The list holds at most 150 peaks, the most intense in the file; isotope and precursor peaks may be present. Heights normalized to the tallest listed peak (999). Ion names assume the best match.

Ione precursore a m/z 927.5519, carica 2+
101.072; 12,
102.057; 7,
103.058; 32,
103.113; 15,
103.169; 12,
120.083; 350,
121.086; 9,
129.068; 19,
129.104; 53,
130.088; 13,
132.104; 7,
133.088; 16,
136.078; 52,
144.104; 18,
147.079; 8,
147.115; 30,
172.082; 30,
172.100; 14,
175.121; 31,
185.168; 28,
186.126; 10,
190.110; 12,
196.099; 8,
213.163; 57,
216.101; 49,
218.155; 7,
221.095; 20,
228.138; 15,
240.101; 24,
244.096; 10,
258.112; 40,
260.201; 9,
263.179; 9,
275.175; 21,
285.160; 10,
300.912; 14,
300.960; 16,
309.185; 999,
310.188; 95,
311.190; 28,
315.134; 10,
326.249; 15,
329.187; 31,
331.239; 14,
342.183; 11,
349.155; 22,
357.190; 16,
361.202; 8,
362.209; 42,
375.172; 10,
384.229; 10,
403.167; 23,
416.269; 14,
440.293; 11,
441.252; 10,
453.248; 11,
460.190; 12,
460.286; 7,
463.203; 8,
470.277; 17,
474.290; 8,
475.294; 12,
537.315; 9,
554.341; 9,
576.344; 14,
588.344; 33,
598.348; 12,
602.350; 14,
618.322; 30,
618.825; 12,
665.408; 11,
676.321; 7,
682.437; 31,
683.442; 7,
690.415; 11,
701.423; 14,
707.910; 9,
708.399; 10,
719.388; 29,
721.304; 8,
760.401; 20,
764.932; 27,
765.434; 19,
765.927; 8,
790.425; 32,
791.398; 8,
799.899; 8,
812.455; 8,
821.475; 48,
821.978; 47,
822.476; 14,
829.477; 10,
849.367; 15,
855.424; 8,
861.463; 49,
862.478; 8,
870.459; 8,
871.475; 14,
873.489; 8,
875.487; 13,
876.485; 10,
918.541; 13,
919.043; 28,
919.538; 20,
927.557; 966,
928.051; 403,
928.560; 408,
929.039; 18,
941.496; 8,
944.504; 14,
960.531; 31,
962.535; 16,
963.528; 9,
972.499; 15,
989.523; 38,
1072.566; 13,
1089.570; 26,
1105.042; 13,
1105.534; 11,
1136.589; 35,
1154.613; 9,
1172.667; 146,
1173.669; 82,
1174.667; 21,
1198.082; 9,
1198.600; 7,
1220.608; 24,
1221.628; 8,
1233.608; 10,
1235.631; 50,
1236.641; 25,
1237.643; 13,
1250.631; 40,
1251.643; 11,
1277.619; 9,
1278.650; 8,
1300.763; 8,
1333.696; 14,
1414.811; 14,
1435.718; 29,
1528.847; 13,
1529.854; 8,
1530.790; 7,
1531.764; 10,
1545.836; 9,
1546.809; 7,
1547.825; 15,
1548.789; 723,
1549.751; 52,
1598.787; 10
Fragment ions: 147.115 = y1 +K | 218.155 = y2 +A | 275.175 = y3 +G | 362.209 = y4 +S | 475.294 = y5 +I | 576.344 = y6 +T | 962.535 = y10 | 1172.667 = y12 +PL | 1300.763 = y13 +K | 1414.811 = y15 +GG | 707.910 = y15^2+ | 1528.847 = y16 +N | 764.932 = y16^2+ | 821.475 = y17^2+ +I | 213.163 = b2 +LV | 326.249 = b3 +I | 440.293 = b4 +N | 554.341 = b6 +GG | 682.437 = b7 +K | 690.415 = b14^2+ | 129.104 = y1-H2O | 130.088 = y1-NH3 | 537.315 = b6-NH3 | 665.408 = b7-NH3 | 185.168 = a2 | 918.541 = prec-H2O^2+ | 919.043 = prec-NH3^2+ | 927.557 = prec^2+ | 102.057 = imm. E | 683.442 = b7 iso1 | 765.434 = y16^2+ iso1 | 821.978 = y17^2+ iso1 | 822.476 = y17^2+ iso2 | 919.538 = prec-NH3^2+ iso1 | 928.051 = prec^2+ iso1 | 928.560 = prec^2+ iso2 | 1173.669 = y12 iso1 | 1174.667 = y12 iso2 | 1529.854 = y16 iso1
What it could be: {"LVINGGKPLSGELTISGAK": "90%"}
Theoretical neutral mass: 1853.0622 Da
Backbone bonds with an ion: 12 of 18
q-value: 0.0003
Protein's organism: Carnobacterium divergens
Measured neutral mass: 1853.089 Da
Order not shown by the fragments: L1-V2, P8-L9, S10-L13
Probably mixed in: EQYGQNFQAAMGAEAIK (2+, m/z 928.45): 258.112 = b2 | 260.201 = y2 | 331.239 = y3 | 460.286 = y4 | 588.344 = y6 | 719.388 = y7 | 790.425 = y8 | 861.463 = y9 | 989.523 = y10 | 1136.589 = y11 | 1250.631 = y12 | 1435.718 = y14 | 1598.787 = y15

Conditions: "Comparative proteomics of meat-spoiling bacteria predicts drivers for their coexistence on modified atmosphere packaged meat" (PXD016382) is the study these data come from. Experimental condition: material: bacterial cells; medium: meat simulation medium; time: exponential growth phase. Protease used: trypsin. How were the spectra acquired? On Q Exactive HF-X, using HCD.